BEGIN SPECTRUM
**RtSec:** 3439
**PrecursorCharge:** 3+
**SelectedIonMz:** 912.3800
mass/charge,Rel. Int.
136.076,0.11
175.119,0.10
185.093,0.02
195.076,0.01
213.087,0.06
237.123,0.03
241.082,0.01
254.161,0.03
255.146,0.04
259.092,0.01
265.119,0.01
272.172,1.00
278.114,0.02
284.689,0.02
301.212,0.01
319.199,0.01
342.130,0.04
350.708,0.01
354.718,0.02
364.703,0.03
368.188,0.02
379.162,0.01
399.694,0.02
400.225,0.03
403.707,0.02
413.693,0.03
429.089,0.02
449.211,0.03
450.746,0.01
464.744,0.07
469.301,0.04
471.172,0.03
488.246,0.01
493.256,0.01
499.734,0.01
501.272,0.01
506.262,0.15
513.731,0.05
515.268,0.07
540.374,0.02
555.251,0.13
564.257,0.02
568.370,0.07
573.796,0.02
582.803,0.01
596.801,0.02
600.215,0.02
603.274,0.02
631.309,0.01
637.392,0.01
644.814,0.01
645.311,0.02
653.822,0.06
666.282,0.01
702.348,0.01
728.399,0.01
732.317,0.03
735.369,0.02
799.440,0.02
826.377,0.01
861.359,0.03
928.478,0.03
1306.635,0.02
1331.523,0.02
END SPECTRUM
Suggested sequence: [iTRAQ4plex]-RVS[Phospho]VC[Carbamidomethyl]AETYNPDEEEEDTDPR (very high)
PTMs: an iTRAQ 4-plex tag on the N-terminus, phosphorylation on S3 and carbamidomethylation on C5 | Chemical formula: C105[13C]3H168N30[15N]O48PS | Calculated mass: 2734.1187 Da | Precursor error: -0.2 ppm | Bonds covered: 12 of 20 | From protein: cAMP-dependent protein kinase type II-alpha regulatory subunit (PRKAR2A, P13861) | Organism: Homo sapiens | Order not fixed by the main ion series: V2-C5, Y9-N10, P11-E14, T18-D19
Peaks accounted for: 175.12 y1; 272.17 y2; 488.25 y4; 603.27 y5; 732.32 y6; 861.36 y7; 1331.52 y11; 301.21 b1; 826.38 b5; 413.69 b5(2+); 449.21 b6(2+); 513.73 b7(2+); 564.26 b8(2+); 254.16 y2-H2O; 255.15 y2-NH3; 469.30 b3-H3PO4; 568.37 b4-H3PO4; 284.69 b4-H3PO4(2+); 728.40 b5-H3PO4; 364.70 b5-H3PO4(2+); 799.44 b6-H3PO4; 400.23 b6-H3PO4(2+); 928.48 b7-H3PO4; 464.74 b7-H3PO4(2+); 515.27 b8-H3PO4(2+); 555.25 b8-H2O(2+); 596.80 b9-H3PO4(2+); 1306.64 b10-H3PO4; 653.82 b10-H3PO4(2+); 702.35 b11-H3PO4(2+); 185.09 internal PD-CO; 213.09 internal PD; 237.12 internal TY-CO; 241.08 internal EE-H2O; 259.09 internal EE; 265.12 internal TY; 278.11 internal YN; 342.13 internal PDE; 379.16 internal TYN; 471.17 internal PDEE; 600.22 internal PDEEE; 136.08 imm(Y)

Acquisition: Sample origin: Homo sapiens. Recorded for this sample: strain: HCT116; material: cells; extract: IMAC phosphopeptide enrichment; itraq mix: metastatic clone (116, 117) and non-metastatic parent clone (114, 115). Peptides were generated by digestion with trypsin. Instrument used: LTQ Orbitrap Velos.